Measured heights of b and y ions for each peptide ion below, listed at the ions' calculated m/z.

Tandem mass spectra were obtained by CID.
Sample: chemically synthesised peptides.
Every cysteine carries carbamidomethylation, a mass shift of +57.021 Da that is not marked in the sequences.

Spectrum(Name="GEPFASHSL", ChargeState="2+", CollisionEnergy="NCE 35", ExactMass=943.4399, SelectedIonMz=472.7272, x=[187.071, 219.134, 284.124, 331.169, 356.193, 363.664, 379.695, 407.180, 431.193, 443.225, 444.217, 502.230, 514.262, 589.262, 661.330, 726.321, 758.383, 813.353], rel=[4, 1, 1, 1, 1, 1, 100, 2, 1, 2, 1, 2, 2, 1, 1, 1, 11, 1], ann=["b2", "y2", "b3", "y6++", "y3", "b7++", "y7++", "b8++", "b4", "y4", "y8++", "b5", "y5", "b6", "y6", "b7", "y7", "b8"])

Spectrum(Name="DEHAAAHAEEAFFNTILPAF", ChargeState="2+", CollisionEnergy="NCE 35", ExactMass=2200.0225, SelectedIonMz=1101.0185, x=[334.176, 382.136, 447.260, 453.173, 524.210, 531.218, 560.344, 566.736, 595.247, 661.392, 713.805, 732.306, 770.826, 775.435, 803.343, 821.350, 839.417, 877.892, 922.503, 932.386, 934.434, 978.984, 982.961, 1018.479, 1043.505, 1061.428, 1069.572, 1132.465, 1140.609, 1269.651, 1279.534, 1398.694, 1426.602, 1469.731, 1540.645, 1606.790, 1641.693, 1677.827, 1748.864, 1754.777, 1867.861], rel=[9, 1, 9, 1, 1, 1, 1, 1, 1, 1, 2, 1, 6, 1, 3, 17, 1, 26, 3, 3, 100, 1, 6, 18, 2, 4, 3, 6, 1, 1, 11, 1, 5, 1, 3, 1, 1, 1, 1, 10, 26], ann=["y3", "b3", "y4", "b4", "b5", "b10++", "y5", "b11++", "b6", "y6", "b13++", "b7", "b14++", "y7", "b8", "b15++", "y15++", "b16++", "y8", "b9", "b17++", "y18++", "b18++", "b19++", "y19++", "b10", "y9", "b11", "y10", "y11", "b12", "y12", "b13", "y13", "b14", "y14", "b15", "y15", "y16", "b16", "b17"])

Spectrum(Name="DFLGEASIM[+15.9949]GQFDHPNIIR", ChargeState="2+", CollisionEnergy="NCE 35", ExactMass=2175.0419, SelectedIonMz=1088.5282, x=[376.187, 401.287, 433.208, 515.330, 562.251, 570.301, 612.383, 633.288, 672.330, 720.320, 749.442, 772.388, 831.367, 833.404, 864.469, 872.428, 888.388, 957.481, 980.439, 1001.472, 1011.537, 1031.015, 1037.461, 1139.596, 1165.519, 1196.617, 1312.588, 1343.652, 1427.615, 1456.737, 1543.769, 1564.674, 1614.806, 1661.726, 1743.848, 1775.769, 1800.870, 1888.853], rel=[5, 5, 3, 24, 7, 6, 100, 11, 8, 7, 71, 15, 6, 12, 16, 9, 10, 21, 52, 11, 27, 25, 17, 7, 9, 25, 7, 23, 18, 7, 12, 38, 4, 7, 1, 4, 2, 4], ann=["b3", "y3", "b4", "y4", "b5", "y9++", "y5", "b6", "y11++", "b7", "y6", "y13++", "b15++", "b8", "y7", "y15++", "b16++", "y17++", "b9", "b18++", "y8", "y18++", "b10", "y9", "b11", "y10", "b12", "y11", "b13", "y12", "y13", "b14", "y14", "b15", "y15", "b16", "y16", "b17"])

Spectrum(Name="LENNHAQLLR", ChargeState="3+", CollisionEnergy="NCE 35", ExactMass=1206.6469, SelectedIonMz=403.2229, x=[175.119, 201.147, 243.134, 265.176, 288.203, 300.695, 304.643, 340.162, 357.177, 369.224, 404.191, 426.246, 460.733, 471.220, 483.267, 517.275, 529.346, 547.789, 600.383, 608.279, 679.316, 737.442, 807.374, 851.485, 920.458], rel=[3, 1, 19, 1, 2, 2, 2, 2, 1, 3, 1, 4, 1, 1, 100, 1, 4, 34, 2, 1, 1, 1, 1, 1, 1], ann=["y1", "y3++", "b2", "y4++", "y2", "y5++", "b5++", "b6++", "b3", "y6++", "b7++", "y7++", "b8++", "b4", "y8++", "b9++", "y4", "y9++", "y5", "b5", "b6", "y6", "b7", "y7", "b8"])